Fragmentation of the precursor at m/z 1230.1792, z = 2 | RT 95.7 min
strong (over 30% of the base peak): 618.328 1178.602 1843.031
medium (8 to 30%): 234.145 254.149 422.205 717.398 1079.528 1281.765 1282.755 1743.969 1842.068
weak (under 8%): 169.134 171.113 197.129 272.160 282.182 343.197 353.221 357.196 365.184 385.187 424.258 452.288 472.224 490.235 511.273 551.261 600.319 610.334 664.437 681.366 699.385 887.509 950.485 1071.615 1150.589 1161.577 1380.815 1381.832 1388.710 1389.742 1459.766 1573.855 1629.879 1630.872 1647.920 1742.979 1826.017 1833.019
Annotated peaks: 234.145 is y2 | 365.184 is y3 | 422.205 is y4 | 618.328 is y6 | 717.398 is y7 | 887.509 is y9 | 1071.615 is y11 | 1281.765 is y13 | 1380.815 is y14 | 171.113 is b2 | 272.160 is b3 | 699.385 is b7 | 950.485 is b9 | 1079.528 is b10 | 1178.602 is b11 | 1388.710 is b13 | 1459.766 is b14 | 1629.879 is b16 | 1742.979 is b17 | 600.319 is y6-H2O | 1743.969 is y17-NH3 | 254.149 is b3-H2O | 353.221 is b4-H2O | 424.258 is b5-H2O | 610.334 is b6-H2O | 681.366 is b7-H2O | 1161.577 is b11-NH3 | 169.134 is VP-CO internal | 197.129 is VP internal | 282.182 is PLA internal | 343.197 is ATVA internal | 452.288 is PLALG internal | 472.224 is PVGMS internal
ID: VATVAWANHEVPLALGIVPVGMSK (confidence 99%)
Modifications: none | Elemental formula: C113H183N29O30S | Calculated monoisotopic mass: 2458.3406 Da | Error: +1.3 ppm | Matched intensity: 73% | Cleavages seen: 15 of 23 | Precursor neutral mass: 2458.344 Da | Residues the ladder does not order: V1-A2, V4-A7, N8-H9, P12-L13, P19-V20, S23-K24

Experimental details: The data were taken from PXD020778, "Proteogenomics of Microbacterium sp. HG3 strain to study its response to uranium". Taxon: Microbacterium sp. Sample details: strain: HG3. Protein cleavage by trypsin. MS/MS acquired on Q Exactive HF.